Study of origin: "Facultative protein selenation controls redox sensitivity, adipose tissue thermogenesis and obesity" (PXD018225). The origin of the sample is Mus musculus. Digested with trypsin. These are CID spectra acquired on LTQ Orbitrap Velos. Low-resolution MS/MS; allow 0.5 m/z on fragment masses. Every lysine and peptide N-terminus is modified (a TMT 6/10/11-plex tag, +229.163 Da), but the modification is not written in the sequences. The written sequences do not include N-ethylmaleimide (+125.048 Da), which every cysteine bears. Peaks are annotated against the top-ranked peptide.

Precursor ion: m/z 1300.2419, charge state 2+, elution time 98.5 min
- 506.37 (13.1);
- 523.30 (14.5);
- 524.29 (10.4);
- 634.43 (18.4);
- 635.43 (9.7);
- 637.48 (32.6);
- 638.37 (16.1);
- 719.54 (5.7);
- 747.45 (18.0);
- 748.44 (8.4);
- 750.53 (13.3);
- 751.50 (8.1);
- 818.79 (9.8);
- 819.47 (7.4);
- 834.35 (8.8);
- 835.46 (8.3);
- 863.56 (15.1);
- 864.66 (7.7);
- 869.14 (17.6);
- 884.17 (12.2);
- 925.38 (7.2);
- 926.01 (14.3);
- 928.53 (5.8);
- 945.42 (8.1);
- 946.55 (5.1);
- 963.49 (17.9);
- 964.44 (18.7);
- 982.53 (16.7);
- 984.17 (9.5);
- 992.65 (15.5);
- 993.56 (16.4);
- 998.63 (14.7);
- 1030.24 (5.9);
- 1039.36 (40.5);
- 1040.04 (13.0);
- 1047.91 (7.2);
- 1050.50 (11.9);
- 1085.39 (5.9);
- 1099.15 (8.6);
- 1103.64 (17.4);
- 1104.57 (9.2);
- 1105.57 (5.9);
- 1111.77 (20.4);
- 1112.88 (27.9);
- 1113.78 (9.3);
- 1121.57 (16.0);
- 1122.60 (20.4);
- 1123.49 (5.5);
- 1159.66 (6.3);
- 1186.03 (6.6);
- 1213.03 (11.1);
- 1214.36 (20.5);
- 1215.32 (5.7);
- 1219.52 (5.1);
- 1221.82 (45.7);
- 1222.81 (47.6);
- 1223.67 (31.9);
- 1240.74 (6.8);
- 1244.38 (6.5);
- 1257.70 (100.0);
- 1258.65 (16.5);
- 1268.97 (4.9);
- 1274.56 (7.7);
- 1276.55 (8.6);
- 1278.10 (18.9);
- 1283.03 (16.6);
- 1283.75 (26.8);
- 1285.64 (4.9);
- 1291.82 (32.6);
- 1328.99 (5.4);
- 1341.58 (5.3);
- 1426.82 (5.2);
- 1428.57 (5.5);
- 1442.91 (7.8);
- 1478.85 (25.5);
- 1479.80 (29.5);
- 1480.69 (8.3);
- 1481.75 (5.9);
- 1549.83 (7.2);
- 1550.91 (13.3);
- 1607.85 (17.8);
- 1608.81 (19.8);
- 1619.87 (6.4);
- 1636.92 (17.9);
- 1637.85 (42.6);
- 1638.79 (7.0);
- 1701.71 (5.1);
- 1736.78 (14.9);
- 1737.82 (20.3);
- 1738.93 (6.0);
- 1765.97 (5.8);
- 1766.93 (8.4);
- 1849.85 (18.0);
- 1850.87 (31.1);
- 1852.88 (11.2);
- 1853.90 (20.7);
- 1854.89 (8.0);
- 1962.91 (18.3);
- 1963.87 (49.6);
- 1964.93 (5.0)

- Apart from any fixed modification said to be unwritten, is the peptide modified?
  No modifications to list.

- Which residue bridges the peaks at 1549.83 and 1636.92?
  The separation is 87.09, consistent with serine (S) at residue mass 87.03.

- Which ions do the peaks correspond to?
  506.37: b2+ or y2-NH3+; 523.30: y2+; 634.43: b3+; 635.43: b3+ iso1; 637.48: y3+; 638.37: y3+ iso1; 719.54: a4+; 747.45: b4+; 748.44: b4+ iso1; 750.53: y4+; 751.50: y4+ iso1; 834.35: b5+; 863.56: y5+; 864.66: y5+ iso1; 869.14: b11++; 945.42: b6-H2O+; 963.49: b6+; 992.65: y6+; 1039.36: b14++; 1047.91: y14++; 1050.50: b7+; 1121.57: y7+ or b8+; 1478.85: y8+ or b9+; 1549.83: y9+; 1607.85: b10+; 1608.81: b10+ iso1; 1619.87: y10-NH3+; 1636.92: y10+; 1736.78: b11+; 1765.97: y11+; 1849.85: b12+; 1852.88: y12+; 1962.91: b13+

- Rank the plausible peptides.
    FEQLSESAKEELINFK (99%)

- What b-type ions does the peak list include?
  b3, b4, b5, b6, b7, b10, b11, b12, b13 and b14.

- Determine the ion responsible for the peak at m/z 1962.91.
  The peak at m/z 1962.91 comes from b13+, that is, the first 13 residues (FEQLSESAKEELI), charge 1+.

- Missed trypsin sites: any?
  n = 1; after K9.

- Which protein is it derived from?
  Sorting nexin-5 (Snx5, Q9D8U8), residues 350 to 365.